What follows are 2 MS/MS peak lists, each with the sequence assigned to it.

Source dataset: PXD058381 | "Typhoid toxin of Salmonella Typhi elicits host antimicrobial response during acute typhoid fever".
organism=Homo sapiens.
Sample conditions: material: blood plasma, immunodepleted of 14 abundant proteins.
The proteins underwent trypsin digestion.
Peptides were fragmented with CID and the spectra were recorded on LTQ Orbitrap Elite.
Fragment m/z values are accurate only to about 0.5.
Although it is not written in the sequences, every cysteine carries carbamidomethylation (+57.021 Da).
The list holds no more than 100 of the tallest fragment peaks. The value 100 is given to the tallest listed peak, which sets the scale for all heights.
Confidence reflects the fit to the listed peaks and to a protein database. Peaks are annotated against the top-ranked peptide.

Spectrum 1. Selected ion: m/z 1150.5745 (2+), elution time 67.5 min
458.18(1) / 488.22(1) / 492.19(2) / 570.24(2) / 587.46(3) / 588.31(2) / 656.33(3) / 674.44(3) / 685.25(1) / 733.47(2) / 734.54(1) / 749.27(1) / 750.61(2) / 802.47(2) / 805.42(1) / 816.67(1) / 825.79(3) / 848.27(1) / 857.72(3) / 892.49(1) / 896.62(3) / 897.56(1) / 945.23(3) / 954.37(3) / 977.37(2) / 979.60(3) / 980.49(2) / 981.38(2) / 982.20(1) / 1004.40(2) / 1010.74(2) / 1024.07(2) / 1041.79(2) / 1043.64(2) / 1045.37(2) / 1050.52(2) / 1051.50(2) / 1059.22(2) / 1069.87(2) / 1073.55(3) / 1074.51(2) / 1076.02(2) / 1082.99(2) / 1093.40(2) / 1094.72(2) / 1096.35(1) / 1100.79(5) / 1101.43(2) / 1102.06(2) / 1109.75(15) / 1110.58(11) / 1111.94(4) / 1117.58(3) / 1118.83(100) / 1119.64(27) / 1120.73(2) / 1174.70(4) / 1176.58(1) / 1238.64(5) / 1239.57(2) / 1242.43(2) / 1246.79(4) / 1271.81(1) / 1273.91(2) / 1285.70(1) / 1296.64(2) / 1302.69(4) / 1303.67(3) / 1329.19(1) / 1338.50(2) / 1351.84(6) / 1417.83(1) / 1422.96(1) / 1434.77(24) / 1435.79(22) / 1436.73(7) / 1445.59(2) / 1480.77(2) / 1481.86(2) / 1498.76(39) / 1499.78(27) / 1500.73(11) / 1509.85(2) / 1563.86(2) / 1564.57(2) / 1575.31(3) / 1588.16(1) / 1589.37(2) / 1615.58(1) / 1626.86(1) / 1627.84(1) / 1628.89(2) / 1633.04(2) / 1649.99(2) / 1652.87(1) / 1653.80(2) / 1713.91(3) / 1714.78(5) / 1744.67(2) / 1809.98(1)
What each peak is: {"b6-H2O": 656.33, "b6": 674.44, "y6": 733.47, "y6 isotope": 734.54, "b7": 802.47, "y14^2": 857.72, "y7": 896.62, "y7 isotope": 897.56, "y8": 1043.64, "b10-NH3": 1109.75, "b10-NH3 isotope": 1110.58, "y9": 1174.70, "y10": 1302.69, "y10 isotope": 1303.67, "y12": 1498.76, "y12 isotope": 1499.78, "y14": 1713.91}
Peptide matches:
1) VTEQESKPVQMM(ox)YQIGLFR, probability 85%
2) VTEQESKPVQM(ox)MYQIGLFR, probability 15%
Molecular formula: C101H162N26O31S2; Theoretical neutral mass: 2299.1341 Da; Matched intensity: 26%

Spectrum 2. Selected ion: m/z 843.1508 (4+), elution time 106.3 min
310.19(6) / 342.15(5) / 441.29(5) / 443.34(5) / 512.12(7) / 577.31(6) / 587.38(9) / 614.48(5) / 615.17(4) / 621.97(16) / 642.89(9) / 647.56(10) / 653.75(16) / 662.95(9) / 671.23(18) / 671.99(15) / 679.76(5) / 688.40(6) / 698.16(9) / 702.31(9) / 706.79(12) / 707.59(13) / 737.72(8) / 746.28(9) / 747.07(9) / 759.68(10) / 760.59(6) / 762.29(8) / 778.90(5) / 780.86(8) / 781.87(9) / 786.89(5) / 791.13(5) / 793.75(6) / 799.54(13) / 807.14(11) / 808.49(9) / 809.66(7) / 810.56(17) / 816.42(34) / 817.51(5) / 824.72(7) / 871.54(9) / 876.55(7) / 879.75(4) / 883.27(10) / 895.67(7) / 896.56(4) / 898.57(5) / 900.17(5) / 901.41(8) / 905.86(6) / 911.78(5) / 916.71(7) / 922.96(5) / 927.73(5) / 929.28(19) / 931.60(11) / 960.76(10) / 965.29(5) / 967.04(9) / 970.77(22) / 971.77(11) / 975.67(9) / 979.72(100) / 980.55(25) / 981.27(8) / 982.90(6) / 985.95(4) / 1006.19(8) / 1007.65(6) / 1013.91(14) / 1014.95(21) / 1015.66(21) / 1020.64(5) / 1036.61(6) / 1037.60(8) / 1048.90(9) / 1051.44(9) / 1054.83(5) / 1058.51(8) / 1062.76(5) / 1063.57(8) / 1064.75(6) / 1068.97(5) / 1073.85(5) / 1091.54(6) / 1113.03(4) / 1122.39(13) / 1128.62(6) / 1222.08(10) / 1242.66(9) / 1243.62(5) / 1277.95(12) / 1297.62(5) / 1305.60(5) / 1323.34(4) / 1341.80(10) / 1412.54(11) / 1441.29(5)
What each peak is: {"y5": 587.38, "y12^2": 642.89, "y6": 688.40, "y15^2": 810.56, "y8": 816.42, "y8 isotope": 817.51, "b7-H2O": 883.27, "y17^2": 895.67, "b7": 901.41, "y9": 929.28, "y19^2": 979.72, "y20^2": 1014.95, "y29^3": 1048.90, "y22^2": 1122.39, "b10": 1242.66, "b10 isotope": 1243.62, "b23^2": 1277.95, "b25^2": 1341.80, "b12": 1412.54}
Peptide matches:
1) QPYSYDFPEDVAPALGTSFSHMLGATNPTQK, probability 99%
Molecular formula: C151H221N37O49S; Theoretical neutral mass: 3368.5660 Da; Matched intensity: 32%